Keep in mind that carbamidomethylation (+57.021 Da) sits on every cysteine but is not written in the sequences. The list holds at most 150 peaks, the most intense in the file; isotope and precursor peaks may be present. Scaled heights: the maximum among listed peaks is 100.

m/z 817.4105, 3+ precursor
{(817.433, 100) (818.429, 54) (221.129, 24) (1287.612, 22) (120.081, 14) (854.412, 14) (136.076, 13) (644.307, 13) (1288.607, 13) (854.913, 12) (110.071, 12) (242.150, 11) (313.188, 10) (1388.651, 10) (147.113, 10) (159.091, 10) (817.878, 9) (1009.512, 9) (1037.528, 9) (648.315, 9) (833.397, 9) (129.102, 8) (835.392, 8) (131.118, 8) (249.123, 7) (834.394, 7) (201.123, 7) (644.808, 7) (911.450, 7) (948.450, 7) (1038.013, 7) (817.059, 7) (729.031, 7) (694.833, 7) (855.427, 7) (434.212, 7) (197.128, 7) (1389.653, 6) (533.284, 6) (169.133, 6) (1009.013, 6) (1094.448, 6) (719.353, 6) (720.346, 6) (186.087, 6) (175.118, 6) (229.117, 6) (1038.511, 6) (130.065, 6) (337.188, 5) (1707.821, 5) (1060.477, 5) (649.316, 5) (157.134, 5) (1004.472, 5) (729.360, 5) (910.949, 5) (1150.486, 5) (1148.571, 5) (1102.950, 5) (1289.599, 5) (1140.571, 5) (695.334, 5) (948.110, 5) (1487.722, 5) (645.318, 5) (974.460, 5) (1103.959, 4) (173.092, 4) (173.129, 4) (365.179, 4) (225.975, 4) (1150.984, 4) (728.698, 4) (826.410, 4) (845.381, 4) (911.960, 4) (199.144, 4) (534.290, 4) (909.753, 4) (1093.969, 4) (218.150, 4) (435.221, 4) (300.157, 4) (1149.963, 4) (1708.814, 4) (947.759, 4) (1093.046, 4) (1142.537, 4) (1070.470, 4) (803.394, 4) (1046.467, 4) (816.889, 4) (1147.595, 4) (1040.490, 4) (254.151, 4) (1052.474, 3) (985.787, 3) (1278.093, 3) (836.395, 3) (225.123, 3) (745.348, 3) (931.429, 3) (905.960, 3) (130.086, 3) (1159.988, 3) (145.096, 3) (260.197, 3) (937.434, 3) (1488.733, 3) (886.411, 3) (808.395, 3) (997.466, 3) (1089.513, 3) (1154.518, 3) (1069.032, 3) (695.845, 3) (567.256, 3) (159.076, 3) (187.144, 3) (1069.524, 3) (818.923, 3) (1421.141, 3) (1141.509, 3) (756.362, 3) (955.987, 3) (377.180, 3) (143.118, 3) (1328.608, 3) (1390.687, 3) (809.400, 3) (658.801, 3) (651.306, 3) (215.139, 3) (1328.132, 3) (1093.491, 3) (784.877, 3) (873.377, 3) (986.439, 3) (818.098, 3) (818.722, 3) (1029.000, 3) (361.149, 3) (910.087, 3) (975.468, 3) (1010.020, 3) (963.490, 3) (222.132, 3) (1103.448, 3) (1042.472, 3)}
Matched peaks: y1 (147.113) | y2 (218.150) | y7 (803.394) | y9 (1004.472) | y11 (1287.612) | y11^2+ (644.307) | y12 (1388.651) | y12^2+ (694.833) | y13 (1487.722) | y15 (1707.821) | y15^2+ (854.412) | y16^2+ (910.949) | y18^2+ (1009.013) | y19^2+ (1037.528) | b2 (249.123) | b3 (377.180) | b4 (434.212) | b9 (963.490) | y1-H2O (129.102) | y1-NH3 (130.086) | y2-NH3 (201.123) | y19-NH3^2+ (1029.000) | y20-NH3^2+ (1093.046) | a2 (221.129) | GPV internal (254.151) | EVA internal (300.157) | imm(H) (110.071) | imm(F) (120.081) | imm(Y) (136.076) | imm(W) (159.091) | a2 M+1 (222.132) | y11^2+ M+1 (644.808) | y12^2+ M+1 (695.334) | y15^2+ M+1 (854.913) | y16^2+ M+1 (911.450) | y18^2+ M+1 (1009.512) | y18^2+ M+2 (1010.020) | y11 M+1 (1288.607) | y11 M+2 (1289.599) | y12 M+1 (1389.653) | y13 M+1 (1488.733) | y15 M+1 (1708.814)
Top candidate: TFQGPVLGYVTPWNSHGYEVAK, probability 0.99
Elemental formula: C115H164N28O32; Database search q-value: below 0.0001; Observed mass: 2449.210 Da
Probably mixed in: VEVYHEDSWGTVCDDHWSIINADVVCR (4+, m/z 816.11): y1 (175.118) | b2 (229.117) | y4 (533.284) | y5 (648.315) | y6 (719.353) | y7 (833.397)

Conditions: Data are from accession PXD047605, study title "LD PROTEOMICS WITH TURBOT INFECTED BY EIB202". Sample: Scophthalmus maximus. Conditions of this sample: material: liver lipid droplets; time: 48 hours post-injection; treatment: PBS injection (control). Protein cleavage by trypsin. Instrument: Q Exactive HF, HCD.